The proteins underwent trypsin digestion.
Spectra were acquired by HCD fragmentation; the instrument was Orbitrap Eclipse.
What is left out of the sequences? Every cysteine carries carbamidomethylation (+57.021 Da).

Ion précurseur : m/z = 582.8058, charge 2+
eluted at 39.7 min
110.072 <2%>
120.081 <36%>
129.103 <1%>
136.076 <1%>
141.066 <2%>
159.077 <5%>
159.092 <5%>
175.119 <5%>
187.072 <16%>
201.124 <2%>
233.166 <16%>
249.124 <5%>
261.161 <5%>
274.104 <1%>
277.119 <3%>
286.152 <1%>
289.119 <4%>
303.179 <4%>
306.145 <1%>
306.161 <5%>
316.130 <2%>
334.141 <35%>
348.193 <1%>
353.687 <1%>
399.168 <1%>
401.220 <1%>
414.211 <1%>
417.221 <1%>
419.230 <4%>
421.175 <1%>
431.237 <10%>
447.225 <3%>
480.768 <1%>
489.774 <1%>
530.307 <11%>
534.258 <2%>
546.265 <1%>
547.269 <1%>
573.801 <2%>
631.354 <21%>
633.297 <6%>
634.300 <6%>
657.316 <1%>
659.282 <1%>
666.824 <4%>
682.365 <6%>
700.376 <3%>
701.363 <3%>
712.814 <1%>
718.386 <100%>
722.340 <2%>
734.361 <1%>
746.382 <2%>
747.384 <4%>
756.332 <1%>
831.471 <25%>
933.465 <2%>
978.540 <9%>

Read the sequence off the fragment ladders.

In neutral form, the 2+ precursor at m/z 582.8058 has a mass of 1163.597 Da.

The y-ion series, read from the C-terminus, with a start of 19.018 (water plus a proton):
y1 175.119: +156.101 = R
y2 303.179: +128.060 = Q
y3 431.237: +128.058 = Q
y4 530.307: +99.070 = V
y5 631.354: +101.047 = T
y6 718.386: +87.032 = S
y7 831.471: +113.085 = L/I
y8 978.540: +147.069 = F
Interval from the last y ion to the full peptide (MH+): 186.06 = a mass that would fit W, or A + D, or E + G

b series | from N-terminus | start H+ (1.007):
b(n) 187.072: +186.065 = a mass that would fit W, or A + D, or E + G
b(n) 334.141: +147.069 = F
b(n) 447.225: +113.084 = L/I
b(n) 534.258: +87.033 = S

Partial sequence: {186.065}FLSTVQQR. L is written for L/I.

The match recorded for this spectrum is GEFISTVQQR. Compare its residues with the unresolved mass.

- GE: calculated 186.064, observed 186.065
Total: 1163.593 Da calculated, 1163.597 Da from the precursor.

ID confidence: 99%
Assignments:
y1	175.119
y2	303.179
y3	431.237
y4	530.307
y5	631.354
y6	718.386
y7	831.471
y8	978.540
y8^2	489.774
b2	187.072
b3	334.141
b4	447.225
b5	534.258
y2-17	286.152
y3-17	414.211
y6-18	700.376
y6-17	701.363
y8-18^2	480.768
b3-18	316.130
a2	159.077
a3	306.145
a4	419.230
prec-18^2	573.801
int. IS	201.124
int. FI-28	233.166
int. EF-28	249.124
int. FI	261.161
int. EF	277.119
int. FIS	348.193
Imm-F	120.081